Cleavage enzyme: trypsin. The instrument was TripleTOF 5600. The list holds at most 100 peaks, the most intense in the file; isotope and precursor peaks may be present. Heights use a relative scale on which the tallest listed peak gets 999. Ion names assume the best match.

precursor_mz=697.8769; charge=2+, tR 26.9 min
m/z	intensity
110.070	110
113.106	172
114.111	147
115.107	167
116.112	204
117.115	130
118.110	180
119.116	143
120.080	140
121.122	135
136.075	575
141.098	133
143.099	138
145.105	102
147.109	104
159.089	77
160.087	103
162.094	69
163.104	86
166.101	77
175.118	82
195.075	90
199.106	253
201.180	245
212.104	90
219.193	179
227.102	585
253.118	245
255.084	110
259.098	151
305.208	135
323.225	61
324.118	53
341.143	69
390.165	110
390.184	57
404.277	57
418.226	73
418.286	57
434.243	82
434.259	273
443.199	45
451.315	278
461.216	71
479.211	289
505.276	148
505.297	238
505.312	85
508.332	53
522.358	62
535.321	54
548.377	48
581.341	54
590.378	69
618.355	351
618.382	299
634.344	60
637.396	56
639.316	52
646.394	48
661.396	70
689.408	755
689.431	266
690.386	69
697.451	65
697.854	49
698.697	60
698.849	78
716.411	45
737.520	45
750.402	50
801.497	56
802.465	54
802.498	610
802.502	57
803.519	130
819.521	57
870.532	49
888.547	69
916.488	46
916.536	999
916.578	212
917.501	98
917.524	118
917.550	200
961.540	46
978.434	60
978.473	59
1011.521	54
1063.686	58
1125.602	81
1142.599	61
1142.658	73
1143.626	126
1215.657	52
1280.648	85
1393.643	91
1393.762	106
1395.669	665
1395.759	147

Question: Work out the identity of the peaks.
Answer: 113.106 [reporter ion], 114.111 [reporter ion], 115.107 [reporter ion], 116.112 [reporter ion], 117.115 [reporter ion], 118.110 [reporter ion], 119.116 [reporter ion], 121.122 [reporter ion], 136.075 [Imm-Y], 253.118 [y2], 341.143 [NPE internal], 390.165 [PEY internal], 434.259 [b1], 479.211 [y4], 505.297 [b2], 590.378 [a3], 618.382 [b3], 689.408 [b4], 802.498 [b5], 888.547 [a6], 916.536 [b6], 1125.602 [b8-17], 1142.658 [b8]

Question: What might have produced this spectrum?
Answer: (itraq8)-EALALNPEYA
Probability correct: 99%